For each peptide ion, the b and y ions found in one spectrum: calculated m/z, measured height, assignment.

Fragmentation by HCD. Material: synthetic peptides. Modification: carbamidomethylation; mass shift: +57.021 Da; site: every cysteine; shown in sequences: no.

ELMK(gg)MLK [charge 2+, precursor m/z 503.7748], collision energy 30
147.113/64 = y1; 243.134/21 = b2; 260.197/37 = y2; 374.180/14 = b5++;
382.712/20 = y5++; 391.237/53 = y3; 439.254/5 = y6++; 633.375/60 = y4;
764.416/100 = y5; 860.437/3 = b6; 877.500/6 = y6

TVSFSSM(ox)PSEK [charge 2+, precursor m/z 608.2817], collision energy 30
147.113/2 = y1; 201.123/53 = b2; 288.155/11 = b3; 460.240/32 = y4;
464.708/3 = y8++; 508.224/2 = y9++; 607.276/5 = y5; 694.308/12 = y6;
781.340/39 = y7; 928.408/18 = y8; 1015.440/100 = y9

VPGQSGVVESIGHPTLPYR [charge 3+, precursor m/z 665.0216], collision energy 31
175.119/6 = y1; 197.128/8 = b2; 254.150/3 = b3; 373.713/12 = y6++;
382.208/5 = b4; 435.235/14 = y3; 442.243/6 = y7++; 469.241/1 = b5;
470.754/4 = y8++; 526.262/7 = b6; 527.296/3 = y9++; 548.319/4 = y4;
570.812/10 = y10++; 624.323/6 = b13++; 625.330/8 = b7; 635.333/10 = y11++;
649.367/7 = y5; 684.867/19 = y12++; 724.399/2 = b8; 734.401/4 = y13++;
746.420/100 = y6; 762.912/21 = y14++; 779.915/1 = b16++; 806.428/32 = y15++;
853.441/3 = b9; 870.457/6 = y16++; 883.478/9 = y7; 898.968/36 = y17++;
940.500/24 = y8; 947.495/9 = y18++; 1053.584/4 = y9; 1110.579/5 = b12;
1140.616/8 = y10; 1269.659/8 = y11; 1368.727/6 = y12; 1611.849/1 = y15

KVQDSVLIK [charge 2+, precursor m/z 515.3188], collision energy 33
147.113/100 = y1; 228.171/14 = b2; 260.197/51 = y2; 356.229/8 = b3;
373.281/31 = y3; 471.256/16 = b4; 472.349/6 = y4; 558.288/14 = b5;
559.381/27 = y5; 657.357/75 = b6; 674.408/27 = y6; 770.441/86 = b7;
802.467/90 = y7; 883.525/22 = b8; 901.535/67 = y8

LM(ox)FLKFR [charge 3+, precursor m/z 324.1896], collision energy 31
175.119/44 = y1; 225.645/3 = y3++; 261.127/18 = b2; 282.187/11 = y4++;
322.187/88 = y2; 355.721/24 = y5++; 408.195/14 = b3; 429.239/29 = y6++;
450.282/100 = y3; 563.366/100 = y4; 710.435/23 = y5

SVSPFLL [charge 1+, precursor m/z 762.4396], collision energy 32
187.108/17 = b2; 245.186/32 = y2; 274.140/17 = b3; 371.193/12 = b4;
392.254/13 = y3; 489.307/100 = y4; 518.261/14 = b5; 576.339/34 = y5;
631.345/11 = b6

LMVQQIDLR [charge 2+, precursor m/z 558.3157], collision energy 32
175.119/20 = y1; 245.132/68 = b2; 288.203/64 = y2; 344.200/7 = b3;
386.719/4 = y6++; 403.230/16 = y3; 436.253/5 = y7++; 472.259/3 = b4;
516.314/20 = y4; 600.317/2 = b5; 644.373/54 = y5; 772.431/76 = y6;
871.500/100 = y7; 1002.540/17 = y8